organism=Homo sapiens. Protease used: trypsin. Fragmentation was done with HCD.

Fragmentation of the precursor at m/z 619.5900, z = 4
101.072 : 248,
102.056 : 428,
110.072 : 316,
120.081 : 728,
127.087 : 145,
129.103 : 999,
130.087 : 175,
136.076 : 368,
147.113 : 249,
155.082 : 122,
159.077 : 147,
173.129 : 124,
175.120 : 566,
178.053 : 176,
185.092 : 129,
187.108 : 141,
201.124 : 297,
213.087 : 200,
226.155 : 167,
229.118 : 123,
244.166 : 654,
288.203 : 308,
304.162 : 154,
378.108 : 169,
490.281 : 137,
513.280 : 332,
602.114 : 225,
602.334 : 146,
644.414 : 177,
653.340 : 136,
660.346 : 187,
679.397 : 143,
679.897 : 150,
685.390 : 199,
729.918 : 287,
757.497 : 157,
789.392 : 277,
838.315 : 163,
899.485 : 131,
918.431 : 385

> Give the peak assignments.
175.120	y1 +R
288.203	y2 +L
644.414	y5 +KVE
757.497	y6 +L
679.397	y11^2
729.918	y12^2 +T
513.280	b4
660.346	b5 +F
789.392	b6 +E
918.431	b7 +E
899.485	y15-H2O^2
127.087	b2-NH3^2
101.072	Imm-Q
102.056	Imm-E
120.081	Imm-F
679.897	y11^2 M+1

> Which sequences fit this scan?
- LRQDFEEVTTQNEKLKVELR: 90%

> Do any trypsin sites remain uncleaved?
The number of missed sites is 3: after R2, K14 and K16.

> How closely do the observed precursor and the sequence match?
The calculated m/z comes out at 619.5855, for an error of +7.3 ppm.

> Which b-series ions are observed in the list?
b4, b5, b6 and b7.

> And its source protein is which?
E3 ubiquitin-protein ligase BRE1A (RNF20, Q5VTR2), residues 349 to 368.